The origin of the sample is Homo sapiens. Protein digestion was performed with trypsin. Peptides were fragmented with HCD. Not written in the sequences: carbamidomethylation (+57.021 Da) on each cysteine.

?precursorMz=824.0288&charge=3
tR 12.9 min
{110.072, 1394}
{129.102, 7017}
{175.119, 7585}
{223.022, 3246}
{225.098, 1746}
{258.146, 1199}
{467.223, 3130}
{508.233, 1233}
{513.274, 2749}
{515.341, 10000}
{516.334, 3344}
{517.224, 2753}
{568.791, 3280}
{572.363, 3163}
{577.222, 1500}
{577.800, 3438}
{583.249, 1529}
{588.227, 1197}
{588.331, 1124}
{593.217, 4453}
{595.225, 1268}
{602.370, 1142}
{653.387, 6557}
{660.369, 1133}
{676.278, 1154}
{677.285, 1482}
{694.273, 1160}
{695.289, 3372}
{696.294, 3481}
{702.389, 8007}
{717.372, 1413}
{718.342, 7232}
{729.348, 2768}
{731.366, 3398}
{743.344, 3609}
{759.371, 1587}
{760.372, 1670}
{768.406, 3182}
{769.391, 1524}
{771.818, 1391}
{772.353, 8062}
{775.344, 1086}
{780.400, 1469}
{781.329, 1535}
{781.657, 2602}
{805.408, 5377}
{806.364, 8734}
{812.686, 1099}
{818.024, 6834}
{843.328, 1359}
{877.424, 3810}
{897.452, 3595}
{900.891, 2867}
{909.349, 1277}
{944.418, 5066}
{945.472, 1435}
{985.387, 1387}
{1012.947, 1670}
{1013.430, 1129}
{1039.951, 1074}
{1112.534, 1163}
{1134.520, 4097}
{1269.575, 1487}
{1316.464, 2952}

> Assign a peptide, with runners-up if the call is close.
KDDSHSAEDSEDEKEDHKNVR
Estimated probability: 0.99

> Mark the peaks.
mz,ion
175.119,y(1)
818.024,parent-H2O+++
653.387,y(5)
944.418,y(16)++
743.344,y(12)++
897.452,y(7)
577.800,y(9)++
516.334,y(4)
568.791,y(9)-H2O++
768.406,y(6)
1316.464,b(12)
900.891,y(15)++
513.274,y(8)++
781.657,y(20)+++ M+1
1012.947,y(17)++
781.329,y(20)+++
583.249,b(5)
110.072,imm(H)
985.387,b(9)
843.328,b(15)-NH3++
909.349,b(16)++